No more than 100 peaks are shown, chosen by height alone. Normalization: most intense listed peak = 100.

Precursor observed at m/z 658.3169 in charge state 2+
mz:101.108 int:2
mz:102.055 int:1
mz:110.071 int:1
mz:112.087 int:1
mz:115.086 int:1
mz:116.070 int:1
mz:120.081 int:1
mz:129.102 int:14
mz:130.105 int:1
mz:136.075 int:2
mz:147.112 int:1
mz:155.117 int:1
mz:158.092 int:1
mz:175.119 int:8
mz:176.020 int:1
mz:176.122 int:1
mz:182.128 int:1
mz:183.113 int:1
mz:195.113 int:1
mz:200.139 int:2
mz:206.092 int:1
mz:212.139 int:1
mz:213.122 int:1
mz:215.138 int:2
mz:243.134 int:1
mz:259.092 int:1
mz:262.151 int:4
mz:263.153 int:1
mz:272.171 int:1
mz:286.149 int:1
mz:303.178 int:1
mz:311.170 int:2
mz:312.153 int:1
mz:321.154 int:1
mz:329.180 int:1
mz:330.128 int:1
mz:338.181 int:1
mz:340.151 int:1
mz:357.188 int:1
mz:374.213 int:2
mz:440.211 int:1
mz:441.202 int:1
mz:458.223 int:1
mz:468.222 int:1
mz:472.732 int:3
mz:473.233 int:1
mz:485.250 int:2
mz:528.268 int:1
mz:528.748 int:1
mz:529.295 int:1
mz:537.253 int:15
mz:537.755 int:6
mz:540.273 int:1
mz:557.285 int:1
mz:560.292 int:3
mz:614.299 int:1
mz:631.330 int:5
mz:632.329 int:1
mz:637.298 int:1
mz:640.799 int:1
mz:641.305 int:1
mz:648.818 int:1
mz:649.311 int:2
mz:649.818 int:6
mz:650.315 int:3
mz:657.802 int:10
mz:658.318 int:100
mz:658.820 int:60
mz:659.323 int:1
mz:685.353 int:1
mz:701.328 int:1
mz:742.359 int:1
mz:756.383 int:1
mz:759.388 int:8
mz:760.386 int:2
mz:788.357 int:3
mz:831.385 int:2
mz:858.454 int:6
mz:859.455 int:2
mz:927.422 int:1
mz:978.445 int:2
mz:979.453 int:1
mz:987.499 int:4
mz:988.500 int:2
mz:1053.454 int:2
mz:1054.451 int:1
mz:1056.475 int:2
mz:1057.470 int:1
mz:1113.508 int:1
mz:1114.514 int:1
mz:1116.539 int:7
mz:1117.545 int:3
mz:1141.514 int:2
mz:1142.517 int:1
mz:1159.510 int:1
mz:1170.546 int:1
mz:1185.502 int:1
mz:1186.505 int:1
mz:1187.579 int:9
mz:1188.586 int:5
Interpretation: LEERSSEFYR (confident, 99%)
Modified residues: none; Elemental formula: C57H86N16O20; Calculated monoisotopic mass: 1314.6204 Da; Precursor error: -0.9 ppm; Bond coverage: 7 of 9
Annotated peaks: 658.318: precursor^2+, 658.820: precursor^2+ M+1, 537.253: y8^2+, 175.119: y1, 537.755: y8^2+ M+1, 788.357: y6, 472.732: y7^2+, 831.385: b7, 136.075: imm(Y), 978.445: b8, 1056.475: y8-17, 485.250: y3, 649.311: precursor-18^2+, 1141.514: b9, 215.138: a2, 243.134: b2, 321.154: y2-17, 158.092: y1-17, 120.081: imm(F), 979.453: b8 M+1, 112.087: imm(R-17), 473.233: y7^2+ M+1, 102.055: imm(E), 927.422: y7-17, 701.328: y5, 1057.470: y8-17 M+1, 1142.517: b9 M+1, 659.323: precursor^2+ M+2, 338.181: y2, 176.122: y1 M+1, 468.222: y3-17
Looks chimeric with: KAEEVQAWAQR [z=2] - 200.139: b2, 303.178: y2, 329.180: b3, 374.213: y3, 458.223: b4, 560.292: y4, 631.330: y5, 685.353: b6, 756.383: b7, 759.388: y6, 858.454: y7, 987.499: y8, 1116.539: y9, 1187.579: y10

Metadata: The study covers Homo sapiens and Mus musculus. The protein sample was treated with trypsin for digestion. Measurements were performed with Q Exactive as the instrument.